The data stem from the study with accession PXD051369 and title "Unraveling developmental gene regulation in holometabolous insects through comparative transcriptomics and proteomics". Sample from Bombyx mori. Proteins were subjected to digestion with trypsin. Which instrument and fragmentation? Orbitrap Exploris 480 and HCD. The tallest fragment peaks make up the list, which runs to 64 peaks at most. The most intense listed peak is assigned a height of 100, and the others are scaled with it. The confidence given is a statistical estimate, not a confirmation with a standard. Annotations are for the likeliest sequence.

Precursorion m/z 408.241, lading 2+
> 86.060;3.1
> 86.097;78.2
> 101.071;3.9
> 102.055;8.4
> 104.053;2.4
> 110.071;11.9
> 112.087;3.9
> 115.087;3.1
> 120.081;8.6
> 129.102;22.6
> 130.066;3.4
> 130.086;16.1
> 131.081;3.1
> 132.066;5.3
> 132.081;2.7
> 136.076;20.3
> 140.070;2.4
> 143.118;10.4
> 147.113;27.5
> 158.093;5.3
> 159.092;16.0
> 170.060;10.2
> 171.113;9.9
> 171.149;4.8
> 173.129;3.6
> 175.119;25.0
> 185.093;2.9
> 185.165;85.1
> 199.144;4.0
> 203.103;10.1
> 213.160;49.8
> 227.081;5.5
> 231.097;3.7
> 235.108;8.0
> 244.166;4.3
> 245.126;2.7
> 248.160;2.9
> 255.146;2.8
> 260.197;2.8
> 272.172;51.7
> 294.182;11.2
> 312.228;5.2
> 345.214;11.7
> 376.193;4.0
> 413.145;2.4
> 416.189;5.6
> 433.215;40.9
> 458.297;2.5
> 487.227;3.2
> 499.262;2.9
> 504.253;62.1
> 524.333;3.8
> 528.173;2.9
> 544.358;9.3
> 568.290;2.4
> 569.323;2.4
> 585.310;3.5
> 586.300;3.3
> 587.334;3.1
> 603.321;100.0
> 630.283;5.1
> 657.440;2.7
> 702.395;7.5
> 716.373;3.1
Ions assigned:
175.119 → y1 +R
376.193 → y4 +GGS
433.215 → y5 +G
504.253 → y6 +A
603.321 → y7 +V
702.395 → y8 +V
213.160 → b2 +LV
312.228 → b3 +V
158.093 → y1-NH3
245.126 → y2-NH3
416.189 → y5-NH3
487.227 → y6-NH3
585.310 → y7-H2O
586.300 → y7-NH3
185.165 → a2
143.118 → VA-CO internal
171.113 → VA internal
171.149 → VV-CO internal
199.144 → VV internal
86.097 → imm(L/I)
112.087 → imm(R-NH3)
Matches:
* LVVAGGGSR (99%)
Elemental formula: C34H62N12O11
Monoisotopic mass: 814.4661 Da
Taxon: Bombyx mori
Neutral mass: 814.467 Da